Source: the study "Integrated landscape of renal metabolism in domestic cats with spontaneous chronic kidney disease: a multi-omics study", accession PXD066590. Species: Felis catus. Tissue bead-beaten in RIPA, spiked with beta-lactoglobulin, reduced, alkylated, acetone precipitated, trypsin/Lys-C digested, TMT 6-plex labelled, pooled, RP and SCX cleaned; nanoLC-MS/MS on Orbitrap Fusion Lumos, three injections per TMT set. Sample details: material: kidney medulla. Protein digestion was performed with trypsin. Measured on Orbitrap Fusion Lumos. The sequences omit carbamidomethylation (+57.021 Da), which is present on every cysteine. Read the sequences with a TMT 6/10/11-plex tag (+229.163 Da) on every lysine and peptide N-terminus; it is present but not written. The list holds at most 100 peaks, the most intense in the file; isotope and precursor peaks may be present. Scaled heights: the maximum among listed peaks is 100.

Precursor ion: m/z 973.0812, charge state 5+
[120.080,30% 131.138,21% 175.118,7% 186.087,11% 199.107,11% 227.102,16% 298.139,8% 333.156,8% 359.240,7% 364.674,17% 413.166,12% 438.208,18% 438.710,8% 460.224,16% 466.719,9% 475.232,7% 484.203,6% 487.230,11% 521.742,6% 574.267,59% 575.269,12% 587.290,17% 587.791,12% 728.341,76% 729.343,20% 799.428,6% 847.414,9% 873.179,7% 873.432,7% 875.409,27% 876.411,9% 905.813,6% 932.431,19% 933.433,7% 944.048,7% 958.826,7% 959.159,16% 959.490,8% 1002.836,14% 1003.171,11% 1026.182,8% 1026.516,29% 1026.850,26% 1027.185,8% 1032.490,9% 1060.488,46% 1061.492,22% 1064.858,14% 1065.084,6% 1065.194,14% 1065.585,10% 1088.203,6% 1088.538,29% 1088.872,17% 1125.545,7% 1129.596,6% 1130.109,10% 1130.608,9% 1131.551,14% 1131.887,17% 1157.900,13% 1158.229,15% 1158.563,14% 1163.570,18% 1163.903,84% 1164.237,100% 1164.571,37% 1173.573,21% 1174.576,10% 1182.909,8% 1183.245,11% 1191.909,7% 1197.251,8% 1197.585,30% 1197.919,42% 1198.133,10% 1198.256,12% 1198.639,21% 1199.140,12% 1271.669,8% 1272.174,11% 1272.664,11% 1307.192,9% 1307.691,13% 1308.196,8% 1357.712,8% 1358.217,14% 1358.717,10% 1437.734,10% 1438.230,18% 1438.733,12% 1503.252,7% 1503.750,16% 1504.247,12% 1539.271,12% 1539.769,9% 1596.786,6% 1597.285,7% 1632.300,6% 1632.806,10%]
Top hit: DDNPGFGQLVTPEADAMCTAFHENEQRFLGKYLYEIAR
Confidence in the match: 99%
Modified residues: only the fixed ones | Mass error: +0.3 ppm | Share of listed intensity explained: 60% | Bonds covered: 20 of 37 | Protein: Albumin (ALB, P49064) | Protein positions: 131-168 | Stretches of unproven order: D1-D2, P4-G5, P12-E13, A14-D15, H22-E23, N24-E35, I36-A37
Annotation: 175.118 = y1 | 359.240 = y3 | 1065.084 = y15++ | 1198.133 = y17++ | 1271.669 = y18++ | 1307.192 = y19++ | 1357.712 = y20++ | 1437.734 = y21++ | 958.826 = y21+++ | 1503.252 = y22++ | 1026.182 = y23+++ | 1088.203 = y25+++ | 1163.570 = y27+++ | 1197.251 = y28+++ | 460.224 = b2 | 574.267 = b3 | 728.341 = b5 | 875.409 = b6 | 932.431 = b7 | 1060.488 = b8 | 1173.573 = b9 | 847.414 = a6 | 1032.490 = a8 | 186.087 = int GQ | 199.107 = int TP | 227.102 = int PE | 298.139 = int PEA | 333.156 = int FGQ | 413.166 = int PEAD | 484.203 = int PEADA | 487.230 = int PGFGQ | 120.080 = imm F | 131.138 = tag reporter | 575.269 = b3 iso1 | 729.343 = b5 iso1 | 876.411 = b6 iso1 | 933.433 = b7 iso1 | 959.159 = y21+++ iso1 | 959.490 = y21+++ iso2 | 1026.516 = y23+++ iso1 | 1026.850 = y23+++ iso2 | 1027.185 = y23+++ iso3 | 1061.492 = b8 iso1 | 1065.585 = y15++ iso1 | 1174.576 = b9 iso1 | 1197.585 = y28+++ iso1 | 1197.919 = y28+++ iso2 | 1198.256 = y28+++ iso3 | 1198.639 = y17++ iso1 | 1199.140 = y17++ iso2 | 1272.174 = y18++ iso1 | 1307.691 = y19++ iso1 | 1308.196 = y19++ iso2 | 1358.217 = y20++ iso1 | 1358.717 = y20++ iso2 | 1438.230 = y21++ iso1 | 1438.733 = y21++ iso2 | 1503.750 = y22++ iso1 | 1504.247 = y22++ iso2